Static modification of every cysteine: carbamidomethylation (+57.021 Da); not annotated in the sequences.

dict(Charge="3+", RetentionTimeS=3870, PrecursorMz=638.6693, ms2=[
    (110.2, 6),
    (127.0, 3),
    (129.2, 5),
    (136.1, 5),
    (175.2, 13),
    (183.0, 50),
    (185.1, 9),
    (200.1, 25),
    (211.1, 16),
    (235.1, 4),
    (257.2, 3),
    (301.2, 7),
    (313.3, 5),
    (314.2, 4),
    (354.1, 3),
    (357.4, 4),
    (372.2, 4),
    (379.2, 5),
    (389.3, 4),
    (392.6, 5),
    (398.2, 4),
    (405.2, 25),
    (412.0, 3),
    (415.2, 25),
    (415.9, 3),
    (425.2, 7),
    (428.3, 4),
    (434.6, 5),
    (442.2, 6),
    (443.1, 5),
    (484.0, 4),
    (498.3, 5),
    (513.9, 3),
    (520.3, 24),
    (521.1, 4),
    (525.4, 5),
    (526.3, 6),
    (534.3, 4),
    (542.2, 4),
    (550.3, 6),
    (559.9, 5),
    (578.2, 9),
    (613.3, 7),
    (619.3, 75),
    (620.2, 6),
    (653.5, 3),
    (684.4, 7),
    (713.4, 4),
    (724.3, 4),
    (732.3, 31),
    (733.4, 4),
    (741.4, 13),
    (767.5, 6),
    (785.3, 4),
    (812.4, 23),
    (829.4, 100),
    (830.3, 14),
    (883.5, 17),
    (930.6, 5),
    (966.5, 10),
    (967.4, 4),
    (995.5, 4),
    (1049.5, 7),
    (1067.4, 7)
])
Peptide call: AQLQHYAATTPIVDMVR
Chance of being right: 0.99
PTMs: none
Formula: C84H136N24O25S
Monoisotopic mass: 1912.9829 Da
Precursor mass error: +1.6 ppm
Bonds covered: 13 of 16
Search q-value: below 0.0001
Precursor neutral mass: 1912.986 Da
Annotation: 829.4 = y7, 619.3 = y5, 183.0 = b2-NH3, 732.3 = y6, 405.2 = y3, 200.1 = b2, 415.2 = y7^2, 520.3 = y4, 812.4 = b7, 883.5 = b8, 830.3 = y7 13C, 741.4 = b6, 175.2 = y1, 966.5 = b9-H2O, 578.2 = b5, 110.2 = imm(H), 620.2 = y5 13C, 550.3 = a5, 442.2 = b8^2, 313.3 = b3, 930.6 = y8, 136.1 = imm(Y), 733.4 = y6 13C, 521.1 = y4 13C, 724.3 = b6-NH3, 713.4 = a6, 257.2 = y2-NH3

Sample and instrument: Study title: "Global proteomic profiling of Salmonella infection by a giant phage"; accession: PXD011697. The sample originates from Salmonella phage SPN3US. The proteins were cleaved with trypsin. The measurements were made on Orbitrap Fusion Lumos. Fragment masses are of low resolution, good to about 0.5 m/z.